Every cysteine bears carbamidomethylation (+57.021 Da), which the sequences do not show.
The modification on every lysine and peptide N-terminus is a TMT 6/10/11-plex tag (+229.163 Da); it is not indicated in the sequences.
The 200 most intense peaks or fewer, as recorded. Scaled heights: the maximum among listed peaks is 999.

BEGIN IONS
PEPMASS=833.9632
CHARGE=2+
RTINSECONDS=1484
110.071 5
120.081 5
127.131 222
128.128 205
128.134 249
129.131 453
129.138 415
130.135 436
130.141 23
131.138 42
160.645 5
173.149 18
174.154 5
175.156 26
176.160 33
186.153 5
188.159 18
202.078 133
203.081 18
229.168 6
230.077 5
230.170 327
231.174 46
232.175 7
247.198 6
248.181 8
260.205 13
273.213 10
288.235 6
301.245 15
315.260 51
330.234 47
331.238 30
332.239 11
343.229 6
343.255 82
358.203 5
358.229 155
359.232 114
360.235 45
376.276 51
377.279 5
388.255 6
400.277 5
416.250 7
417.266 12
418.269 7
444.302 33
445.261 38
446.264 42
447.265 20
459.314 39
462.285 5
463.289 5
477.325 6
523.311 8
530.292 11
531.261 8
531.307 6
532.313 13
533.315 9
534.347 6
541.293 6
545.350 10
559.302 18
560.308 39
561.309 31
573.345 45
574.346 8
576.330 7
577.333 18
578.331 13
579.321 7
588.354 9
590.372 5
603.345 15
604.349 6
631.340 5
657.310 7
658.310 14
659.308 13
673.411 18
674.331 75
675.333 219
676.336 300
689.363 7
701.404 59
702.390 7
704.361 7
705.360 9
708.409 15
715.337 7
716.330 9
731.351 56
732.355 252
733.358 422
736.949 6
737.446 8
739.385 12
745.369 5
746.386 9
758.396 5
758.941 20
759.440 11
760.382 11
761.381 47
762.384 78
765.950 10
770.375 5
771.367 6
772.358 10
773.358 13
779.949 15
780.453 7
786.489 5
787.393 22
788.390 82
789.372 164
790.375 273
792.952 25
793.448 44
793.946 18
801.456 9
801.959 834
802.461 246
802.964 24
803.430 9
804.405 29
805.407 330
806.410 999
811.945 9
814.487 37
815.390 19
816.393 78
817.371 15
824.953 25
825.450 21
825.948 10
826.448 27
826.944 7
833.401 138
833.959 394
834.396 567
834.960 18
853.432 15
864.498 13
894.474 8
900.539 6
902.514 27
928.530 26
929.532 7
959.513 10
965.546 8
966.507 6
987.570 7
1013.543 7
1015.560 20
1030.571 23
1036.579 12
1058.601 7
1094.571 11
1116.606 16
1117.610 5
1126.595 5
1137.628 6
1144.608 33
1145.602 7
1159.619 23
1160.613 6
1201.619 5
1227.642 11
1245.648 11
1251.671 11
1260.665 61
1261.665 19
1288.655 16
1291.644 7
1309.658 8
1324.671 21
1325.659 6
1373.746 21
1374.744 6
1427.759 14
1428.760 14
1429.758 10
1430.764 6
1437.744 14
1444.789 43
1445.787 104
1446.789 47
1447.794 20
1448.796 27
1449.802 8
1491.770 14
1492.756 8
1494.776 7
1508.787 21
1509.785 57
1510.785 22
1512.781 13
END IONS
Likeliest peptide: ITEQLNSEM[+15.9949]K
Certainty: 85%
Also possible: another sequence or form (confidence 15%)
PTMs: oxidation on M9; Mass error: +6.3 ppm; Bonds covered: 9 of 9; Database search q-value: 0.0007; Neutral mass: 1665.912 Da; Order not fixed by the main ion series: none
Explained peaks: 127.131 -> reporter | 128.128 -> reporter | 128.134 -> reporter | 129.131 -> reporter | 129.138 -> reporter | 130.135 -> reporter | 130.141 -> reporter | 131.138 -> reporter | 230.170 -> intact tag | 231.174 -> intact tag 13C | 232.175 -> intact tag 13C2 | 315.260 -> a_1 | 343.255 -> b_1 | 376.276 -> y_1 | 377.279 -> y_1 13C | 444.302 -> b_2 | 459.314 -> y_2-CH4SO | 523.311 -> y_2 | 545.350 -> a_3 | 573.345 -> b_3 | 574.346 -> b_3 13C | 588.354 -> y_3-CH4SO | 673.411 -> a_4 | 701.404 -> b_4 | 739.385 -> y_4 | 786.489 -> a_5 | 801.959 -> precursor-CH4SO++ | 802.461 -> precursor-CH4SO++ 13C | 802.964 -> precursor-CH4SO++ 13C2 | 814.487 -> b_5 | 824.953 -> precursor-H2O++ | 825.450 -> precursor-H2O++ 13C | 825.948 -> precursor-H2O++ 13C2 | 833.959 -> precursor++ | 853.432 -> y_5 | 900.539 -> a_6 | 902.514 -> y_6-CH4SO | 928.530 -> b_6 | 929.532 -> b_6 13C | 966.507 -> y_6 | 987.570 -> a_7 | 1015.560 -> b_7 | 1030.571 -> y_7-CH4SO | 1094.571 -> y_7 | 1116.606 -> a_8 | 1117.610 -> a_8 13C | 1126.595 -> b_8-H2O | 1144.608 -> b_8 | 1145.602 -> b_8 13C | 1159.619 -> y_8-CH4SO | 1160.613 -> y_8-CH4SO 13C | 1227.642 -> b_9-CH4SO | 1260.665 -> y_9-CH4SO | 1261.665 -> y_9-CH4SO 13C | 1291.644 -> b_9 | 1324.671 -> y_9

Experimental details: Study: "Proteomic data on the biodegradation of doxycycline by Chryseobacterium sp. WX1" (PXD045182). Sampled organism(s): Chryseobacterium sp. P567. Recorded for this sample: strain: WX1; material: cells; time: 24 h; medium: doxycycline degradation medium. The peptides result from digestion with trypsin. The fragmentation method was HCD, and the measurements were made on Orbitrap Exploris 480.